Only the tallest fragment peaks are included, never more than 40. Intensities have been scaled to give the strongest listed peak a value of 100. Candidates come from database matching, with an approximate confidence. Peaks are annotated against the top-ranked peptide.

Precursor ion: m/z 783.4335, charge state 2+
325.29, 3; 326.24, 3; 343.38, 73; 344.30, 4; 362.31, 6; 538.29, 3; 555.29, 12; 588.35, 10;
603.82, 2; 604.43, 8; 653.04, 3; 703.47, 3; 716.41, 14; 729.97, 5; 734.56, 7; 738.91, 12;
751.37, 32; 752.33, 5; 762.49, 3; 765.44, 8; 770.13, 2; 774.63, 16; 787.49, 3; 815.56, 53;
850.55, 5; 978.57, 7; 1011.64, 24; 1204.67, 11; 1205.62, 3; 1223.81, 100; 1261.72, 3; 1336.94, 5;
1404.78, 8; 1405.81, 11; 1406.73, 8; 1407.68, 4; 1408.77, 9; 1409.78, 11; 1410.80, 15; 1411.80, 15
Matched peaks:
ion	m/z
y3	343.38
y5	555.29
y7	751.37
y8	850.55
y9	978.57
y11	1204.67
b1	362.31
b3	588.35
b4	716.41
b5	815.56
b7	1011.64
b9	1223.81
y3-18	325.29
y3-17	326.24
y5-17	538.29
y7-17	734.56
a5	787.49
precursor-18^2+	774.63
y7 isotope	752.33
Sequence: [TMTpro]-GPEQVPVPDPAR, probability 99%
Theoretical neutral mass: 1564.8534 Da | Share of listed intensity explained: 73% | From protein: Solute carrier family 38 member 10 (SLC38A10, Q9HBR0) | Location: 854-865 | Observed mass: 1564.852 Da

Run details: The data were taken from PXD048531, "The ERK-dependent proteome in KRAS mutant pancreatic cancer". organism=Homo sapiens. Sample conditions: material: cultured cells; health: pancreatic ductal adenocarcinoma (KRAS mutant); extract: total peptides (global proteome); multiplexed conditions: SCH772984 1 uM vs vehicle (DMSO), 1 h and 24 h; fraction: 8. Enzymatic digestion was performed using trypsin. The peptide ions were fragmented by CID; the mass spectrometer was Orbitrap Fusion Lumos. Fragments were measured at unit resolution, so match them within 0.5 m/z.